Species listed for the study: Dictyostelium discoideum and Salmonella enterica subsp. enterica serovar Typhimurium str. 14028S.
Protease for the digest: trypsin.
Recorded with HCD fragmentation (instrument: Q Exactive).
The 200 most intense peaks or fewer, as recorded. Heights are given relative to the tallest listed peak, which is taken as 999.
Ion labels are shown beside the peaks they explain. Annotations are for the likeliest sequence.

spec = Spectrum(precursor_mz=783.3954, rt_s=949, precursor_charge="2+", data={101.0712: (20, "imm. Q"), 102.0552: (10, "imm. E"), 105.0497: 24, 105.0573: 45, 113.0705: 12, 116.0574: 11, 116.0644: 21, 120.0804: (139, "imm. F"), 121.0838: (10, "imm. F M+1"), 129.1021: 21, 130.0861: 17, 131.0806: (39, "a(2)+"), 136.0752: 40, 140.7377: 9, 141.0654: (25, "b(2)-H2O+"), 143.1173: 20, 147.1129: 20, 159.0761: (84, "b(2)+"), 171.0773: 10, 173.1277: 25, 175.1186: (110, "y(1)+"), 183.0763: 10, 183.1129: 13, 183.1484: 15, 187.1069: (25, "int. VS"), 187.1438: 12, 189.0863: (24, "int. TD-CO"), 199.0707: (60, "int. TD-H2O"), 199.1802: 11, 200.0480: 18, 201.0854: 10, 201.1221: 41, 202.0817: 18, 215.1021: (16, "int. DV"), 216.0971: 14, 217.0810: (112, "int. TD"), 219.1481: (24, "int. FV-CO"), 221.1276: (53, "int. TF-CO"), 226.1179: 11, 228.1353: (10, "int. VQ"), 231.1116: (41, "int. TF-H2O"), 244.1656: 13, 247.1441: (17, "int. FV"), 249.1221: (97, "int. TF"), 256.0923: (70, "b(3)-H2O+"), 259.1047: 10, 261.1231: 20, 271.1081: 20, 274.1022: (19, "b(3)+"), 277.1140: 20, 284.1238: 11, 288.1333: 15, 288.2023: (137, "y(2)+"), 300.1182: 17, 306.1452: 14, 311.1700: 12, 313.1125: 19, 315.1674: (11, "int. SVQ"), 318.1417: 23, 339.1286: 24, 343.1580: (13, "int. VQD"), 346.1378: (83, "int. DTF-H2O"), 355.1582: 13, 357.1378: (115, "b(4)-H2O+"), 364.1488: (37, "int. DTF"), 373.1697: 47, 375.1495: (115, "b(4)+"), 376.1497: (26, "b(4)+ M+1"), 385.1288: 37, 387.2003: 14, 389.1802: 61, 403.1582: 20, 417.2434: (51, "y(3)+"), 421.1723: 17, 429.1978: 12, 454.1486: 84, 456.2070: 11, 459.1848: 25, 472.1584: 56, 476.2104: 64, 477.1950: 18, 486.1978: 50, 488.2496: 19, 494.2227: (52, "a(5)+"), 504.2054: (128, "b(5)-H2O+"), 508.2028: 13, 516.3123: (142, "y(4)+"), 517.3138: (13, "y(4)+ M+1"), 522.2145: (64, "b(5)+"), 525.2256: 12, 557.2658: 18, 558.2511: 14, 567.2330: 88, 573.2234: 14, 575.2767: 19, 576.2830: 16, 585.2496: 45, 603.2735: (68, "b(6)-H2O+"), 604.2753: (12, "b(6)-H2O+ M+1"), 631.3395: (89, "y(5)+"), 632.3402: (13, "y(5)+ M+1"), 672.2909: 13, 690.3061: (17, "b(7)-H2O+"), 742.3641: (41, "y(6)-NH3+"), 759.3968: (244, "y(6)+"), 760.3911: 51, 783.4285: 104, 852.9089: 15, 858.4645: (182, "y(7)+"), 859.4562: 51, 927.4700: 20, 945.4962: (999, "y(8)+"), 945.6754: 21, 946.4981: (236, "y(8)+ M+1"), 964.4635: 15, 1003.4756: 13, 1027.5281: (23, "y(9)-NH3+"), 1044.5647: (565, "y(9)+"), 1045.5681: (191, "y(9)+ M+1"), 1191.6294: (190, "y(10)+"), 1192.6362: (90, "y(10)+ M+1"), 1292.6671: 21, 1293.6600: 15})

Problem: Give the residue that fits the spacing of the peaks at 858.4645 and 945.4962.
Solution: Spacing 87.0317 -> serine (S), residue mass 87.0320.

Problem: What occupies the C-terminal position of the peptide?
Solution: R (arginine).

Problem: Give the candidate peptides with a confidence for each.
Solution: GTDTFVSVQDVELR (prob. 0.99)

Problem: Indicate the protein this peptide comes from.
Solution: Clustered mitochondria protein homolog (clua, O15818, Dictyostelium discoideum), residues 388 to 401.

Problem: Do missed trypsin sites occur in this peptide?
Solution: None were missed.

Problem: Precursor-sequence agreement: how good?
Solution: Calc. m/z 783.3939, error +1.9 ppm.